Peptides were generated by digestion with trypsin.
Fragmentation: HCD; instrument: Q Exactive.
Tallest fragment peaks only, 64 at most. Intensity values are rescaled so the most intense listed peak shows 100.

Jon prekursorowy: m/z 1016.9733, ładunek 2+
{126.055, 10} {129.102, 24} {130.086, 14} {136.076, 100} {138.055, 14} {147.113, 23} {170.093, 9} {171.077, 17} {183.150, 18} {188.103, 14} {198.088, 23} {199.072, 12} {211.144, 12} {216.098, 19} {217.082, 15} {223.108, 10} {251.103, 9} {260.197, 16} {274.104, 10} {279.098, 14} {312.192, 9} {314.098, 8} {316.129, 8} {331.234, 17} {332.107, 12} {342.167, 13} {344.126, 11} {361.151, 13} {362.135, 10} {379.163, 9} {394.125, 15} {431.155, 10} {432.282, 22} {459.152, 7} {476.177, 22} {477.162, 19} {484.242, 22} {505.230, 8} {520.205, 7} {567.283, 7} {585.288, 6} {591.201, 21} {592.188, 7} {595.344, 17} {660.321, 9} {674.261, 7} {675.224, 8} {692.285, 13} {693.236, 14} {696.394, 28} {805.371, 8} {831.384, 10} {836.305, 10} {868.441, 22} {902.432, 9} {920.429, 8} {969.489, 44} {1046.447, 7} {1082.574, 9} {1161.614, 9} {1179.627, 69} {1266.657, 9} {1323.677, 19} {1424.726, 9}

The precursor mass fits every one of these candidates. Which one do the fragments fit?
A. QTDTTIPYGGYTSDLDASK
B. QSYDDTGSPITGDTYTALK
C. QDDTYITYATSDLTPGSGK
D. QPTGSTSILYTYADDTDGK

B

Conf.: secure, 99%
Interpreted peaks:
129.10	y1-H2O
130.09	y1-NH3
136.08	immonium Y
147.11	y1
183.15	int PI-CO
188.10	a2
198.09	b2-H2O
199.07	b2-NH3
211.14	int PI
216.10	b2
217.08	int DT
223.11	int SY-CO
251.10	int SY
260.20	y2
274.10	int DTG
279.10	int YD
312.19	int PIT
314.10	int DDT-H2O
331.23	y3
332.11	int DDT
361.15	b3-H2O
362.14	b3-NH3
379.16	b3
394.13	int YDD
432.28	y4
476.18	b4-H2O
477.16	b4-NH3
484.24	int PITGD
585.29	int PITGDT
591.20	b5-H2O
592.19	b5-NH3
595.34	y5
693.24	b6-NH3
696.39	y6
836.31	b8-H2O
868.44	y8
969.49	y9
1046.45	b10-H2O
1082.57	y10
1161.61	y11-H2O
1179.63	y11
1266.66	y12
1323.68	y13
1424.73	y14